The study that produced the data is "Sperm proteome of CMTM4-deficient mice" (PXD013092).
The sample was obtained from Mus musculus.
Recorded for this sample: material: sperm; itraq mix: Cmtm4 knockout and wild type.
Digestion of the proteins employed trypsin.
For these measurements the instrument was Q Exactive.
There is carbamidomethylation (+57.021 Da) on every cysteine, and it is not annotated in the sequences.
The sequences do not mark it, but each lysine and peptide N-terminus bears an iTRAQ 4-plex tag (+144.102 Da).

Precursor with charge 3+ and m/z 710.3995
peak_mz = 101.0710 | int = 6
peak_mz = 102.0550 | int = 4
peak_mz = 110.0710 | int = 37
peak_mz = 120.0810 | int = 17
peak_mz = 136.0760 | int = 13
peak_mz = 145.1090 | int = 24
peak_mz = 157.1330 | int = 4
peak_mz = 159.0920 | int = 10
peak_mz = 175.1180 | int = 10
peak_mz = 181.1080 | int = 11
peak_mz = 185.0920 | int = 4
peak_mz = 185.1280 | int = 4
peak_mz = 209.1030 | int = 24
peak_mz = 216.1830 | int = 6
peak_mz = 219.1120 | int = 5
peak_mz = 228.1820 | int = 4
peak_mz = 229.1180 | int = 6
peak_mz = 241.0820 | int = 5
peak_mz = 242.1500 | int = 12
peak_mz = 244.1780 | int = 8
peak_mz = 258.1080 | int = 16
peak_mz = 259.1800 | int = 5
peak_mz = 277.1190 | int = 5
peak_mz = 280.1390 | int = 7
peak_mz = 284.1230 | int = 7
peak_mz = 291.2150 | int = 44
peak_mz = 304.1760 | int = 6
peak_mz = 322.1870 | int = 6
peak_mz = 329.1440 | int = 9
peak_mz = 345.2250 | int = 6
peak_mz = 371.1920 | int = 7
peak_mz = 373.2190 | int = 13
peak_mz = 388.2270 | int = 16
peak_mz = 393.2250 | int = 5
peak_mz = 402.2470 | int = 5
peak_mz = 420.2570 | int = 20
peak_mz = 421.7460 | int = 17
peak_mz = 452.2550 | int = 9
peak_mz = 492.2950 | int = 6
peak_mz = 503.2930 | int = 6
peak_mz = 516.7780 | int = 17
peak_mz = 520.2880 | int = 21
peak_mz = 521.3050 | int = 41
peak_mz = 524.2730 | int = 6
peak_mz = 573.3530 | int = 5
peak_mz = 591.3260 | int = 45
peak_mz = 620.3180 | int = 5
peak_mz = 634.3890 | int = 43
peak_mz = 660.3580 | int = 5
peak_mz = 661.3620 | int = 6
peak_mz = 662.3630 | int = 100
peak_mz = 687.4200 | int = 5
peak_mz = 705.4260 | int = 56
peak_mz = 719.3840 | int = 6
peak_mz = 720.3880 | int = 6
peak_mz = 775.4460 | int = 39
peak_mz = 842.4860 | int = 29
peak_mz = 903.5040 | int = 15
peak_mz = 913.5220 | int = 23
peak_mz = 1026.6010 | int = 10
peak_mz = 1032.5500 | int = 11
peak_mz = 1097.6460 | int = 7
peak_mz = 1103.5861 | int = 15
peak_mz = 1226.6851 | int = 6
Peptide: VEFAALQEALAHALTEK (very high, 99%)
Modifications: only the fixed ones
Precursor error: -0.2 ppm
Backbone bonds with an ion: 16 of 16
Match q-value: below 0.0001
Taxon: Mus musculus
Measured neutral mass: 2128.177 Da
Annotated peaks:
peak_mz = 101.0710 | int = 6 | assignment = immonium Q
peak_mz = 102.0550 | int = 4 | assignment = immonium E
peak_mz = 110.0710 | int = 37 | assignment = immonium H
peak_mz = 120.0810 | int = 17 | assignment = immonium F
peak_mz = 136.0760 | int = 13 | assignment = ?
peak_mz = 145.1090 | int = 24 | assignment = cleaved tag
peak_mz = 157.1330 | int = 4 | assignment = int AL-CO
peak_mz = 159.0920 | int = 10 | assignment = ?
peak_mz = 175.1180 | int = 10 | assignment = ?
peak_mz = 181.1080 | int = 11 | assignment = int AH-CO
peak_mz = 185.0920 | int = 4 | assignment = ?
peak_mz = 185.1280 | int = 4 | assignment = int AL
peak_mz = 209.1030 | int = 24 | assignment = int AH
peak_mz = 216.1830 | int = 6 | assignment = a1+
peak_mz = 219.1120 | int = 5 | assignment = int FA
peak_mz = 228.1820 | int = 4 | assignment = ?
peak_mz = 229.1180 | int = 6 | assignment = ?
peak_mz = 241.0820 | int = 5 | assignment = ?
peak_mz = 242.1500 | int = 12 | assignment = int LQ
peak_mz = 244.1780 | int = 8 | assignment = b1+
peak_mz = 258.1080 | int = 16 | assignment = int QE
peak_mz = 259.1800 | int = 5 | assignment = ?
peak_mz = 277.1190 | int = 5 | assignment = int EF
peak_mz = 280.1390 | int = 7 | assignment = int AHA
peak_mz = 284.1230 | int = 7 | assignment = ?
peak_mz = 291.2150 | int = 44 | assignment = y1+
peak_mz = 304.1760 | int = 6 | assignment = ?
peak_mz = 322.1870 | int = 6 | assignment = int LAH
peak_mz = 329.1440 | int = 9 | assignment = int QEA
peak_mz = 345.2250 | int = 6 | assignment = a2+
peak_mz = 371.1920 | int = 7 | assignment = int LQE
peak_mz = 373.2190 | int = 13 | assignment = b2+
peak_mz = 388.2270 | int = 16 | assignment = ?
peak_mz = 393.2250 | int = 5 | assignment = int ALAH
peak_mz = 402.2470 | int = 5 | assignment = y2-H2O+
peak_mz = 420.2570 | int = 20 | assignment = y2+
peak_mz = 421.7460 | int = 17 | assignment = y6++
peak_mz = 452.2550 | int = 9 | assignment = ?
peak_mz = 492.2950 | int = 6 | assignment = a3+
peak_mz = 503.2930 | int = 6 | assignment = y3-H2O+
peak_mz = 516.7780 | int = 17 | assignment = ?
peak_mz = 520.2880 | int = 21 | assignment = b3+
peak_mz = 521.3050 | int = 41 | assignment = y3+
peak_mz = 524.2730 | int = 6 | assignment = ?
peak_mz = 573.3530 | int = 5 | assignment = ?
peak_mz = 591.3260 | int = 45 | assignment = b4+
peak_mz = 620.3180 | int = 5 | assignment = ?
peak_mz = 634.3890 | int = 43 | assignment = y4+
peak_mz = 660.3580 | int = 5 | assignment = ?
peak_mz = 661.3620 | int = 6 | assignment = ?
peak_mz = 662.3630 | int = 100 | assignment = b5+
peak_mz = 687.4200 | int = 5 | assignment = y5-H2O+
peak_mz = 705.4260 | int = 56 | assignment = y5+
peak_mz = 719.3840 | int = 6 | assignment = ?
peak_mz = 720.3880 | int = 6 | assignment = ?
peak_mz = 775.4460 | int = 39 | assignment = b6+
peak_mz = 842.4860 | int = 29 | assignment = y6+
peak_mz = 903.5040 | int = 15 | assignment = b7+
peak_mz = 913.5220 | int = 23 | assignment = y7+
peak_mz = 1026.6010 | int = 10 | assignment = y8+
peak_mz = 1032.5500 | int = 11 | assignment = b8+
peak_mz = 1097.6460 | int = 7 | assignment = y9+
peak_mz = 1103.5861 | int = 15 | assignment = b9+
peak_mz = 1226.6851 | int = 6 | assignment = y10+